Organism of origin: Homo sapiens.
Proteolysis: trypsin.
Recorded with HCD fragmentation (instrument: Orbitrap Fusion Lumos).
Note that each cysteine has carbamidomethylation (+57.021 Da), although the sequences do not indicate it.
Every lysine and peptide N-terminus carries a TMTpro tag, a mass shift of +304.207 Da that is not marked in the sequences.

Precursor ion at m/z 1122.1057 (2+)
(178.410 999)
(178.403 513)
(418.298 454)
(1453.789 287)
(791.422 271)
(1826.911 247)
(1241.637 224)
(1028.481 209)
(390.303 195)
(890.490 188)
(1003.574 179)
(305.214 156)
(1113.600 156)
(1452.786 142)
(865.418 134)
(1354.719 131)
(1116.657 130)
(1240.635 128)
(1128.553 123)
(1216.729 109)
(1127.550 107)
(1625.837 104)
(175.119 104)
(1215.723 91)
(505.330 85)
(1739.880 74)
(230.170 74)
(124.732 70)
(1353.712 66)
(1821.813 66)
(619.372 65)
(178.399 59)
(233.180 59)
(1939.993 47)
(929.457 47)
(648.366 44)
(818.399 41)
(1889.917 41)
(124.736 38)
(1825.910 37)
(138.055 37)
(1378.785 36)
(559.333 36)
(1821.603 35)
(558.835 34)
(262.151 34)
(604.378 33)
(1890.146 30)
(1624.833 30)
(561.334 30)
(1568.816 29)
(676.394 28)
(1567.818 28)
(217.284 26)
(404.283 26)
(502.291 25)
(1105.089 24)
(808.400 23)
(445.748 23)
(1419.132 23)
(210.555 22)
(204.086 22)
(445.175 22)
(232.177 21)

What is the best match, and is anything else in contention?
ISNGDVILVYGCSSLVSR
Probability: 0.99

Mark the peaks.
175.119,y1 +R
262.151,y2 +S
561.334,y5 +SLV
648.366,y6 +S
808.400,y7 +C
865.418,y8 +G
1028.481,y9 +Y
1127.550,y10 +V
1240.635,y11 +L
1353.712,y12 +I
1452.786,y13 +V
1567.818,y14 +D
1624.833,y15 +G
1825.910,y17 +SN
418.298,b1 +I
505.330,b2 +S
619.372,b3 +N
676.394,b4 +G
791.422,b5 +D
890.490,b6 +V
1003.574,b7 +I
1116.657,b8 +L
1215.723,b9 +V
1378.785,b10 +Y
390.303,a1
1113.600,parent-NH3++
305.214,intact tag
1128.553,y10 13C
1216.729,b9 13C
1568.816,y14 13C

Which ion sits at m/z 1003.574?
Assignment for m/z 1003.574: b7, i.e. the first 7 residues (ISNGDVI), charge 1+.